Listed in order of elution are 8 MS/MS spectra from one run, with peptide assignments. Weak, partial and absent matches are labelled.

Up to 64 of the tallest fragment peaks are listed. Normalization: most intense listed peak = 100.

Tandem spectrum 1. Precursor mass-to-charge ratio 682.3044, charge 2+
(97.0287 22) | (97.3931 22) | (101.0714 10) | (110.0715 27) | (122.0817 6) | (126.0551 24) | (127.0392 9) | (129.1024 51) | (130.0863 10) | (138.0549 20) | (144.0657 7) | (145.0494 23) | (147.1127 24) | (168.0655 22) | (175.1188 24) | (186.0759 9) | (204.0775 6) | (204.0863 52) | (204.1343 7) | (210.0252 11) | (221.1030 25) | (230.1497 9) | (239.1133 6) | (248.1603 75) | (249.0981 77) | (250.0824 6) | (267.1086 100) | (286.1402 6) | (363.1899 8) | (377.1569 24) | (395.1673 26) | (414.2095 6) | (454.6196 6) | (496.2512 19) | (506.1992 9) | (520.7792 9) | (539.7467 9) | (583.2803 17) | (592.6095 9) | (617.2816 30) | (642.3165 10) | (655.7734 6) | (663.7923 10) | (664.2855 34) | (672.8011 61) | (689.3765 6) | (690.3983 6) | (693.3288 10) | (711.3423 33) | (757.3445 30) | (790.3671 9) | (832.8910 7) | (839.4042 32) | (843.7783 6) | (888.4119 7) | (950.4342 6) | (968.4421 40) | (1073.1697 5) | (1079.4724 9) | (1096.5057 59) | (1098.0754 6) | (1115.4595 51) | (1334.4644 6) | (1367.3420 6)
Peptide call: EHQEQQSGTYR with an M+1 precursor
Probability: 99%
Modifications: none
Matched intensity: 48%
Peaks accounted for: 175.12 = y1 | 496.25 = y4 | 583.28 = y5 | 711.34 = y6 | 839.40 = y7 | 968.44 = y8 | 1096.51 = y9 | 617.28 = y10++ | 267.11 = b2 | 395.17 = b3 | 693.33 = y6-H2O | 950.43 = y8-H2O | 1079.47 = y9-NH3 | 539.75 = y9-H2O++ | 249.10 = b2-H2O | 377.16 = b3-H2O | 506.20 = b4-H2O | 239.11 = a2 | 672.80 = p-H2O++ | 101.07 = immonium Q | 110.07 = immonium H

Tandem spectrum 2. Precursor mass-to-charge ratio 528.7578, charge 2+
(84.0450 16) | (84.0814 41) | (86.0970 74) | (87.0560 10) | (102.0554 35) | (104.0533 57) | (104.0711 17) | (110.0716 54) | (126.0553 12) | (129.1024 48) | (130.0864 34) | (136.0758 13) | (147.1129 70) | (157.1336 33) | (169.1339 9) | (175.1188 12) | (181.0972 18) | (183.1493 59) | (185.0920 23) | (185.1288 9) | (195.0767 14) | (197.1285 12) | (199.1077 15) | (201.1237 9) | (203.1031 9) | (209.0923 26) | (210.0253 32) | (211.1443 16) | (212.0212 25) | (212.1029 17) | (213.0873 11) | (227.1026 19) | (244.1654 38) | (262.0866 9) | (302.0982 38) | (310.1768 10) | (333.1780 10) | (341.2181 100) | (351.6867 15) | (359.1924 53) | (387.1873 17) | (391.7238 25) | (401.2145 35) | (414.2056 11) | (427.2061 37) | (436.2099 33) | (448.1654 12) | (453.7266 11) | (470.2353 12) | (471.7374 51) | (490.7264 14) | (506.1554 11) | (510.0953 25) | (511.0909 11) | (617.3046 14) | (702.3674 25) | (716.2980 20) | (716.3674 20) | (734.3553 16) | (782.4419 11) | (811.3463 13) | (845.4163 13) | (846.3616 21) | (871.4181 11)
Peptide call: NPEVFHGEK
Probability: 99%
Modifications: none
Matched intensity: 29%
Taxon: Porites lobata
Peaks accounted for: 147.11 = y1 | 333.18 = y3 | 470.24 = y4 | 617.30 = y5 | 716.37 = y6 | 845.42 = y7 | 471.74 = y8++ | 212.10 = b2 | 129.10 = y1-H2O | 130.09 = y1-NH3 | 414.21 = y7-H2O++ | 195.08 = b2-NH3 | 87.06 = a1 | 84.05 = immonium E-H2O | 84.08 = immonium K-NH3 | 102.06 = immonium E | 110.07 = immonium H

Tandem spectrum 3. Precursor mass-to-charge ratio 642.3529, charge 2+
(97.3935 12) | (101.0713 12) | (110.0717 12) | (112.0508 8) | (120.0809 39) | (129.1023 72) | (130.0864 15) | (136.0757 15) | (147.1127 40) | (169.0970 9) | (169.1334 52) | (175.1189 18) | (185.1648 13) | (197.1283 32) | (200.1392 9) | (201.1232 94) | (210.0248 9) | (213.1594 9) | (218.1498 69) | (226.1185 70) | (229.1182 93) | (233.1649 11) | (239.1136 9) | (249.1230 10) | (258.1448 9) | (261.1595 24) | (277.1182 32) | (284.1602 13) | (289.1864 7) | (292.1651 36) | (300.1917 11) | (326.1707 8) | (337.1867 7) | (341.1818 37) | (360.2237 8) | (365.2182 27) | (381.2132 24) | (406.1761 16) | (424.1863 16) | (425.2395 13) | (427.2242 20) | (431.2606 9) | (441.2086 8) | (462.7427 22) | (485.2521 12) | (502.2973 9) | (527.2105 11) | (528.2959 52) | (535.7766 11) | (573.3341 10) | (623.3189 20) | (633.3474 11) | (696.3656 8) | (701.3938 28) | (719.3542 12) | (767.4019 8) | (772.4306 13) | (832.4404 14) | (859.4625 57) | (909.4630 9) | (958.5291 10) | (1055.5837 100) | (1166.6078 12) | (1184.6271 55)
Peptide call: VLTHITDEVQK with an M+1 precursor
Probability: 85%
Not ruled out: another sequence or form [15%]
Modifications: none
Matched intensity: 16%
Taxon: Porites lobata
Peaks accounted for: 147.11 = y1 | 719.35 = y6 | 832.44 = y7 | 485.25 = y8++ | 535.78 = y9++ | 213.16 = b2 | 909.46 = b8 | 129.10 = y1-H2O | 130.09 = y1-NH3 | 258.14 = y2-NH3 | 1166.61 = y10-NH3 | 185.16 = a2 | 101.07 = immonium Q | 110.07 = immonium H

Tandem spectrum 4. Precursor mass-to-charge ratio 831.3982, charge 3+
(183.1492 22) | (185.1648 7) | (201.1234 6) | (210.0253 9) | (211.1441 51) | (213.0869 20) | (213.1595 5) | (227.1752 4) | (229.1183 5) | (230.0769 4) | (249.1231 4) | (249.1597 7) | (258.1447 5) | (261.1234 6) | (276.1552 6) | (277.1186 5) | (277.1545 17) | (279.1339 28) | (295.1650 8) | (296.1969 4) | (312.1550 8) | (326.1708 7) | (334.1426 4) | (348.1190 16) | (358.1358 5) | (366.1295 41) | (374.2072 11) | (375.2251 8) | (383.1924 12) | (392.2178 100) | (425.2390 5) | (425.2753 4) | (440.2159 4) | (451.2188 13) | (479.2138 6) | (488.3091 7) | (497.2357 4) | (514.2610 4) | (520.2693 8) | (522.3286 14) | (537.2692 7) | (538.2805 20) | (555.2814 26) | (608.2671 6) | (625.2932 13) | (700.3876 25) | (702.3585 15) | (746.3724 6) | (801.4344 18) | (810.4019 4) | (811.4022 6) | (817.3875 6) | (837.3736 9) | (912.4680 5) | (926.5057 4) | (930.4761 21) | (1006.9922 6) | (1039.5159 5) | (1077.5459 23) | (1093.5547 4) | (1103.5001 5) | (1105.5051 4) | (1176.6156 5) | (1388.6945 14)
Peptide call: YSDLPGIDNQPDVFETPDIVEK with an M+1 precursor
Probability: 95%
Modifications: none
Matched intensity: 68%
Taxon: Porites lobata
Peaks accounted for: 276.16 = y2 | 375.23 = y3 | 488.31 = y4 | 700.39 = y6 | 801.43 = y7 | 930.48 = y8 | 1077.55 = y9 | 1176.62 = y10 | 1388.69 = y12 | 1006.99 = y18++ | 366.13 = b3 | 479.21 = b4 | 746.37 = b7 | 1103.50 = b10 | 258.14 = y2-H2O | 392.22 = y7-H2O++ | 912.47 = y8-H2O | 348.12 = b3-H2O | 451.22 = a4 | 183.15 = int LP-CO | 185.16 = int IV-CO | 201.12 = int DL-CO | 211.14 = int LP | 213.09 = int PD | 213.16 = int IV | 229.12 = int DL | 230.08 = int DN | 249.12 = int FE-CO | 277.12 = int FE | 312.16 = int PDV | 326.17 = int DLP | 358.14 = int DNQ | 383.19 = int DLPG | 425.24 = int PDIV | 440.22 = int QPDV | 497.24 = int PGIDN | 625.29 = int PGIDNQ

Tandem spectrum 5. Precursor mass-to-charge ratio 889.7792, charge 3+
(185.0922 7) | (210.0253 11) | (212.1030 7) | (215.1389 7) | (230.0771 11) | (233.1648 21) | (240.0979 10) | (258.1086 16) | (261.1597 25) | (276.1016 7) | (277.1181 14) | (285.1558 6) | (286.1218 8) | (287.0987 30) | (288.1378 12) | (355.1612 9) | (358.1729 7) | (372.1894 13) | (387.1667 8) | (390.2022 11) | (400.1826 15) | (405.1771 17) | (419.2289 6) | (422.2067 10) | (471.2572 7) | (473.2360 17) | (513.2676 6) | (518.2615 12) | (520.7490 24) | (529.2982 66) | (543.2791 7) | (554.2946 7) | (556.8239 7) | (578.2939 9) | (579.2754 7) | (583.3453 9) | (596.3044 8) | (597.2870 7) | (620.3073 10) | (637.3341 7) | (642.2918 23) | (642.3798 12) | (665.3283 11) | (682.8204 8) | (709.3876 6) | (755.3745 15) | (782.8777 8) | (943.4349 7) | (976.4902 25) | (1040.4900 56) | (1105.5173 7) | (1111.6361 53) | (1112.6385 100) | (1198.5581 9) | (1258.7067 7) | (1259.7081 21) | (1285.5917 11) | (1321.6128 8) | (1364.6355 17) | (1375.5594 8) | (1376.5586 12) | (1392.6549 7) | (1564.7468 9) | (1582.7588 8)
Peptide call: DNGLLTLTGAQPSLSGTPGMLGYGM(ox)AK with an M+1 precursor
Probability: 90%
Modifications: oxidation on M25
Matched intensity: 39%
Taxon: Porites lobata
Peaks accounted for: 422.21 = y4 | 642.29 = y6 | 755.37 = y7 | 943.43 = y9 | 1040.49 = y10 | 520.75 = y10++ | 1198.56 = y12 | 1285.59 = y13 | 1582.76 = y16 | 230.08 = b2 | 287.10 = b3 | 400.18 = b4 | 513.27 = b5 | 405.18 = y4-NH3 | 578.29 = y6-CH4SO | 976.49 = y10-CH4SO | 1564.75 = y16-H2O | 782.88 = y16-H2O++ | 596.30 = b6-H2O | 597.29 = b6-NH3 | 709.39 = b7-H2O | 372.19 = a4 | 276.10 = int GM(ox)A | 285.16 = int NGL | 286.12 = int PGM | 358.17 = int TGAQ | 387.17 = int TPGM | 543.28 = int PSLSGT

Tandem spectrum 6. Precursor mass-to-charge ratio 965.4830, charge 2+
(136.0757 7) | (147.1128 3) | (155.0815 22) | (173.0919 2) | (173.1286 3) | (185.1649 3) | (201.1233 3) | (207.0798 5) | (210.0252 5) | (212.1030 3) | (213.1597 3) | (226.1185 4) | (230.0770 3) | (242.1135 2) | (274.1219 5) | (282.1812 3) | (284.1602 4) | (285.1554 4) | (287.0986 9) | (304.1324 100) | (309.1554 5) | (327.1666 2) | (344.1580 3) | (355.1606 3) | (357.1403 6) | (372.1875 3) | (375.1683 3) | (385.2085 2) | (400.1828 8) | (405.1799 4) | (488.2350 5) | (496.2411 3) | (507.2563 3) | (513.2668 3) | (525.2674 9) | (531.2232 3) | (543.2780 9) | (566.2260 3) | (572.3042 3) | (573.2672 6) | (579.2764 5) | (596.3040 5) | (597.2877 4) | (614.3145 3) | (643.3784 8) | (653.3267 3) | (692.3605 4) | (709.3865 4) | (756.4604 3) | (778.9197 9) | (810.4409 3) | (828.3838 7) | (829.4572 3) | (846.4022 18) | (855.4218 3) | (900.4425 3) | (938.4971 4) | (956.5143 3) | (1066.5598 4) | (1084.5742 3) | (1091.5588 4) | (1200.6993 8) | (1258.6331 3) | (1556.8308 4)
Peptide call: DNGLLTLTGAQPSLSGTPGM
Probability: 99%
Modifications: none
Matched intensity: 59%
Taxon: Porites lobata
Peaks accounted for: 207.08 = y2 | 304.13 = y3 | 405.18 = y4 | 846.40 = y9 | 230.08 = b2 | 287.10 = b3 | 400.18 = b4 | 513.27 = b5 | 614.31 = b6 | 531.22 = y6-H2O | 496.24 = b5-NH3 | 596.30 = b6-H2O | 597.29 = b6-NH3 | 709.39 = b7-H2O | 810.44 = b8-H2O | 938.50 = b10-H2O | 1066.56 = b11-H2O | 372.19 = a4 | 155.08 = int PG | 173.13 = int SL-CO | 201.12 = int SL | 226.12 = int QP | 285.16 = int NGL | 385.21 = int PSLS | 543.28 = int PSLSGT

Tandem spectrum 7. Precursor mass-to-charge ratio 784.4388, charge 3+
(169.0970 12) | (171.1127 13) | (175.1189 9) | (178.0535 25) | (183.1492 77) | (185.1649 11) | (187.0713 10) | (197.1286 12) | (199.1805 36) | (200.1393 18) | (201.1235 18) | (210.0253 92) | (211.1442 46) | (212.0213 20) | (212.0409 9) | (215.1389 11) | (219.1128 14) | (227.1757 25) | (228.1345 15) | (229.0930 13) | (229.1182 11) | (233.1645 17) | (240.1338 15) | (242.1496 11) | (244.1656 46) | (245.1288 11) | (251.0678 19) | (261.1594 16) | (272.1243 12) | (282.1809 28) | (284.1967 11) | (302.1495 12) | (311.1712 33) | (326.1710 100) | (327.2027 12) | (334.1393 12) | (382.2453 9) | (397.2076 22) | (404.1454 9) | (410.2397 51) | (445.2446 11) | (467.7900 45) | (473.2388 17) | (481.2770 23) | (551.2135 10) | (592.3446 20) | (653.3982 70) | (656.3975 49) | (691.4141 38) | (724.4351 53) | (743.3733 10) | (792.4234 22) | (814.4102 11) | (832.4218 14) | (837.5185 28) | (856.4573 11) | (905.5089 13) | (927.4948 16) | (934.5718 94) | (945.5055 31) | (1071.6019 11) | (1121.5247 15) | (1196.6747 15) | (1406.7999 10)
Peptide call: IIGFADASVAPIDFPIAPAAAVPK
Probability: 90%
Modifications: none
Matched intensity: 50%
Taxon: Porites lobata
Peaks accounted for: 244.17 = y2 | 653.40 = y7 | 327.20 = y7++ | 724.44 = y8 | 837.52 = y9 | 934.57 = y10 | 467.79 = y10++ | 1196.67 = y12 | 1406.80 = y14 | 227.18 = b2 | 284.20 = b3 | 945.51 = b10 | 856.46 = b9-H2O | 927.49 = b10-H2O | 199.18 = a2 | 240.13 = int APA | 242.15 = int AAV | 282.18 = int API | 311.17 = int APAA | 326.17 = int PID | 334.14 = int FAD | 397.21 = int APID | 410.24 = int PAAAV | 473.24 = int PIDF

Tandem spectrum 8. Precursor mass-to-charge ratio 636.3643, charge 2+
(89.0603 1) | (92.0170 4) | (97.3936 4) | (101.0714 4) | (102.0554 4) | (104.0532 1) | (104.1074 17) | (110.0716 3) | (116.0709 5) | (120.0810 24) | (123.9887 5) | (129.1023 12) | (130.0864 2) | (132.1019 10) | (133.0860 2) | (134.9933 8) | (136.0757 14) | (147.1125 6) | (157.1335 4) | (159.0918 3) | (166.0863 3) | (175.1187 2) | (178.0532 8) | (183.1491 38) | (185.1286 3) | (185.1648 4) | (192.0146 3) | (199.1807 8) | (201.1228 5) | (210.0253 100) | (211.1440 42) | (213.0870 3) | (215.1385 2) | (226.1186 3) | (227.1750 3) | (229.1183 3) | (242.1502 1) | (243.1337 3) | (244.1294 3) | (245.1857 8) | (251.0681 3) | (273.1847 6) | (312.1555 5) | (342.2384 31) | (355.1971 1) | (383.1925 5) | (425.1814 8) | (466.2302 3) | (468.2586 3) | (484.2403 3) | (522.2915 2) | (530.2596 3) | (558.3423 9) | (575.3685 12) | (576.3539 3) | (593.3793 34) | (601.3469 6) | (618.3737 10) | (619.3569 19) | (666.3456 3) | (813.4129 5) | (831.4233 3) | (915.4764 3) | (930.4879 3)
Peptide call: FPDVATSIVPLL
Probability: 70%
Not ruled out: another sequence or form [30%]
Peaks accounted for: 132.10 = y1 | 245.19 = y2 | 342.24 = y3 | 530.26 = b5 | 831.42 = b8 | 930.49 = b9 | 227.18 = y2-H2O | 813.41 = b8-H2O | 120.08 = immonium F

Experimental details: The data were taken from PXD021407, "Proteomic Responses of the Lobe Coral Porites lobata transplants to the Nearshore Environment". Species of origin: Porites lobata. Experimental condition: material: coral fragment; extract: host S9 post-mitochondrial protein fraction, tryptic digest. The enzyme used for digestion was trypsin. Instrument: Q Exactive (fragmentation by HCD).